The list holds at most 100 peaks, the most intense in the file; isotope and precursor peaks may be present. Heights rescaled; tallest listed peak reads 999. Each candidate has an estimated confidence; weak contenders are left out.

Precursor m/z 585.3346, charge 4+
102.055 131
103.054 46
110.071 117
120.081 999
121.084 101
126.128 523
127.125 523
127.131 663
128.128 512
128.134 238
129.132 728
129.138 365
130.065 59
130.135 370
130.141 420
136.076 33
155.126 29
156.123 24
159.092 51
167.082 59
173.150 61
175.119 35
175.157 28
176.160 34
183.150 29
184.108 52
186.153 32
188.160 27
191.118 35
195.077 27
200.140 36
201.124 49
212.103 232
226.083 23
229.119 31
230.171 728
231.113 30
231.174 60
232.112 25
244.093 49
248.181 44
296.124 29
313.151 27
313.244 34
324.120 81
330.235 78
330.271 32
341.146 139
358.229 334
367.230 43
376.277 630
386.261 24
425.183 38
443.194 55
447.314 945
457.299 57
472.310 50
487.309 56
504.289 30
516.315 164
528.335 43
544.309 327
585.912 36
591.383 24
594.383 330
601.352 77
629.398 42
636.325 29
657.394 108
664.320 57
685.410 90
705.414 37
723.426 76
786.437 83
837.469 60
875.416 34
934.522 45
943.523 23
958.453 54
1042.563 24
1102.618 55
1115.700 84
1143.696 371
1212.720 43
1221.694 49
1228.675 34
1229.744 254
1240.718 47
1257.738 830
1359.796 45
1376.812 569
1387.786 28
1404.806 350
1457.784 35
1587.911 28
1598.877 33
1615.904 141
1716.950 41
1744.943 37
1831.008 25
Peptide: [TMT6plex]-QWLEK[TMT6plex]NFPNEFAK[TMT6plex] (prob. 0.99)
PTMs: a TMT 6/10/11-plex tag on the N-terminus, a TMT 6/10/11-plex tag on K5 and a TMT 6/10/11-plex tag on K13
Formula: C102[13C]12H171N22[15N]3O27
Monoisotopic mass: 2337.3090 Da
Error: +0.1 ppm
Bonds covered: 12 of 12
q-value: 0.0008
Protein match: Density-regulated protein (DENR, O43583)
Position in protein: 55-67
Precursor neutral mass: 2337.309 Da
Fragment assignments: y1 +K[TMT6plex] 376.277, y2 +A 447.314, y3 +F 594.383, y4 +E 723.426, y5 +N 837.469, y6 +P 934.522, b1 +[TMT6plex]-Q 358.229, b2 +W 544.309, b3 +L 657.394, b4 +E 786.437, b5 +K[TMT6plex] 1143.696, b6 +N 1257.738, b7 +F 1404.806, b9 +PN 1615.904, b10 +E 1744.943, y4-18 705.414, b6-17 1240.718, b7-17 1387.786, b9-17 1598.877, a1 330.235, a2 516.315, a3 629.398, a5 1115.700, a6 1229.744, a7 1376.812, a9 1587.911, a10 1716.950, internal PN-28 184.108, internal PN 212.103, internal NE-18 226.083, internal NE 244.093, internal PNE 341.146, internal K[TMT6plex]N 472.310, internal EK[TMT6plex] 487.309, internal EK[TMT6plex]N 601.352, Imm-E 102.055, Imm-F 120.081, Imm-W 159.092, intact tag 230.171, tag reporter 126.128, tag reporter 127.125, tag reporter 127.131, tag reporter 128.128, tag reporter 128.134, tag reporter 129.132, tag reporter 129.138, tag reporter 130.135, tag reporter 130.141, Imm-F 13C 121.084, intact tag 13C 231.174

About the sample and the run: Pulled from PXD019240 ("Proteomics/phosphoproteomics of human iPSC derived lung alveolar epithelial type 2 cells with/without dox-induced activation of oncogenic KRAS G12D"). This sample is of Homo sapiens origin. The sample: strain: iPSC line with NKX2-1 GFP and SFTPC tdTomato reporters; material: iPSC-derived alveolar epithelial type 2 cells; genotype: doxycycline-inducible KRAS G12D in AAVS1; extract: whole proteome; tmt mix: doxycycline vs vehicle. Digested with trypsin. The mass spectrometer used for acquisition was Q Exactive HF-X. Peaks come from MaxQuant's processed lists, in which most multiply charged fragments are given as 1+.